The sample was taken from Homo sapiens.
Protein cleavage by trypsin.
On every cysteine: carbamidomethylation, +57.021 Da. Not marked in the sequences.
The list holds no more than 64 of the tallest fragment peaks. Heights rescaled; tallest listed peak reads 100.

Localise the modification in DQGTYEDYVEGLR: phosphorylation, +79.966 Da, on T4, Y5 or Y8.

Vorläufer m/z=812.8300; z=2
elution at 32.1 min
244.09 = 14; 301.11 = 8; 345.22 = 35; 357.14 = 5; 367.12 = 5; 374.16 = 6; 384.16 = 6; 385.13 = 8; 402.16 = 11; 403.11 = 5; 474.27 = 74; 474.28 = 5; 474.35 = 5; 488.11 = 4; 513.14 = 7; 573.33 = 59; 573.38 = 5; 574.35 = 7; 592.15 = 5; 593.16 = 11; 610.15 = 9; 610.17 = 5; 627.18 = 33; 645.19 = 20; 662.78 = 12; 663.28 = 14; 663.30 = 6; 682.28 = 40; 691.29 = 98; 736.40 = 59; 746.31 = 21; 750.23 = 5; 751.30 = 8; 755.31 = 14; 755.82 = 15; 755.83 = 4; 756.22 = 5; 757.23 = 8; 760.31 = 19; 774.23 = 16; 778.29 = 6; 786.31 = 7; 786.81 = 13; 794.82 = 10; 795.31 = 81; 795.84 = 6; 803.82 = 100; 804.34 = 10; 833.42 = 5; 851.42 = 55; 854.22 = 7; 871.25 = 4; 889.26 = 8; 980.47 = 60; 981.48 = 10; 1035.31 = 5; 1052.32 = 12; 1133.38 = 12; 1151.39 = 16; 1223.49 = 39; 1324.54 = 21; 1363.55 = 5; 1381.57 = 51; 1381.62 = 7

Judged by b_4 at 402.16 and y_9 at 1223.49, the fit is to Y5 and not to T4. The evidence from y_6 at 736.40, y_7 at 851.42 and y_8 at 980.47 fits Y5 and not Y8. The site is Y5: DQGTY(ph)EDYVEGLR.

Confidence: 0.99
Assignments:
* 345.22 = y_3
* 474.27 = y_4
* 573.33 = y_5
* 736.40 = y_6
* 851.42 = y_7
* 980.47 = y_8
* 1223.49 = y_9
* 1324.54 = y_10
* 662.78 = y_10²⁺
* 1381.57 = y_11
* 691.29 = y_11²⁺
* 755.31 = y_12²⁺
* 244.09 = b_2
* 301.11 = b_3
* 402.16 = b_4
* 645.19 = b_5
* 774.23 = b_6
* 889.26 = b_7
* 1052.32 = b_8
* 1151.39 = b_9
* 833.42 = y_7-H2O
* 1363.55 = y_11-H2O
* 682.28 = y_11-H2O²⁺
* 746.31 = y_12-H2O²⁺
* 385.13 = b_4-NH3
* 627.18 = b_5-H2O
* 756.22 = b_6-H2O
* 871.25 = b_7-H2O
* 1133.38 = b_9-H2O
* 374.16 = a_4
* 803.82 = parent-H2O²⁺
* 488.11 = internal Y(ph)ED
* 663.28 = y_10²⁺+i
* 755.82 = y_12²⁺+i